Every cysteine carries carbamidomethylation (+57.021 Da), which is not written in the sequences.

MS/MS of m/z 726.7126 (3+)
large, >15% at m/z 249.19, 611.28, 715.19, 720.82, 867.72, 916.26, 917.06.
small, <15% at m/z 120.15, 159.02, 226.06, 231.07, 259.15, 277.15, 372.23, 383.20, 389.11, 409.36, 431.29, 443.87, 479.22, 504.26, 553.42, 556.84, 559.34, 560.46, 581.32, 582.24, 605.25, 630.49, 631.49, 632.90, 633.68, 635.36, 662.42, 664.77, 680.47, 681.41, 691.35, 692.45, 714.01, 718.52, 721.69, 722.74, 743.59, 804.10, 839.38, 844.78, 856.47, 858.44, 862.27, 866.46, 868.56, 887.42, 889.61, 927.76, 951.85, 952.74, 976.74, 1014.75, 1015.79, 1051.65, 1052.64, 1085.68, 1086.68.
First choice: EFAPGAYDELASAIIAQQKR
Est. probability: 99%
Runners-up: none in contention
Modifications: none
Theoretical neutral mass: 2177.1117 Da
Precursor error: +2.0 ppm
Intensity explained: 52%
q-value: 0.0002
Order taken from the database: E1-F2, G5-D8, E9-L10, A13-I14, Q18-R20
Annotation:
Imm-F: 120.15
a(2): 249.19
b(2)-H2O: 259.15
b(2): 277.15
y(3): 431.29
y(4): 559.34
y(17)^3: 611.28
y(5): 630.49
y(5) M+1: 631.49
y(12)^2: 664.77
p-H2O^3: 720.82
y(6): 743.59
y(16)^2: 867.72
y(17)^2: 916.26
y(8): 927.76
y(18)^2: 951.85
y(9): 1014.75
y(9) M+1: 1015.79
y(10): 1085.68
y(10) M+1: 1086.68

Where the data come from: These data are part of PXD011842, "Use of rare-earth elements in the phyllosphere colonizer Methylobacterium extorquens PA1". This one is from Methylorubrum extorquens PA1. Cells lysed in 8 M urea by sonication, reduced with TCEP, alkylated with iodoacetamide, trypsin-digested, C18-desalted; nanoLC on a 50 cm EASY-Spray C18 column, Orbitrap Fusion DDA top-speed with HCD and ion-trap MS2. Protease: trypsin. The mass spectrometer used was Orbitrap Fusion, with HCD as the fragmentation method. Fragment m/z values are accurate only to about 0.5.